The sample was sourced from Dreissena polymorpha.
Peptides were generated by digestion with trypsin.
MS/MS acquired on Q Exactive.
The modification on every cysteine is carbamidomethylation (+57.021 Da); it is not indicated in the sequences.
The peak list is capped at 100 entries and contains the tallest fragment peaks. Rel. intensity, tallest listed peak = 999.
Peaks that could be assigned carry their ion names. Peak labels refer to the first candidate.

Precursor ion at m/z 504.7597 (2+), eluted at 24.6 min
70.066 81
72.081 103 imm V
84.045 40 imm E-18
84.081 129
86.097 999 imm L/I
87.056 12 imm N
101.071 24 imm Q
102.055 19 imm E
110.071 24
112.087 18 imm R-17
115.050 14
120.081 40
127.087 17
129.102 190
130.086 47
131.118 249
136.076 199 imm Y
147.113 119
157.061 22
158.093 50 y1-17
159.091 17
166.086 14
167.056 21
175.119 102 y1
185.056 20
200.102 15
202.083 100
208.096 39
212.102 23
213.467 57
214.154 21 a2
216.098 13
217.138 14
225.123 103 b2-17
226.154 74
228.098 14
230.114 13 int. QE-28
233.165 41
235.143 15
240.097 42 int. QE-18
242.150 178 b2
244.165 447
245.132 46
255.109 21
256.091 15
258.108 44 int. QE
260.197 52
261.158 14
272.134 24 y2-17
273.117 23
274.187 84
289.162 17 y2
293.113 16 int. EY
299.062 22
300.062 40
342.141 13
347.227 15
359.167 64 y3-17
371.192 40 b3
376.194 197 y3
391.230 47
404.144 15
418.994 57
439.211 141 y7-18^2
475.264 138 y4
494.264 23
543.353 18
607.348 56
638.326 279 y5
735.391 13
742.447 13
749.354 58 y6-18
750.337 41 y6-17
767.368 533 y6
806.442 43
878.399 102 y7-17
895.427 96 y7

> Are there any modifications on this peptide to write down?
No, none to report.

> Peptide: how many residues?
A total of 8 residues.

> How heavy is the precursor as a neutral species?
Mass (neutral) 1007.505 Da, computed as (m/z − 1.00728) × 2.

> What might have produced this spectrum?
IQEYVSNR
Confidence: very high, 99%
Could also be: n/a
Likely interfering peptide: SNAQIM[+15.9949]SIK (2+, m/z 504.26): 147.113 is y1 | 202.083 is b2 | 260.197 is y2 | 273.117 is b3 | 347.227 is y3 | 494.264 is y4 | 607.348 is y5 | 806.442 is y7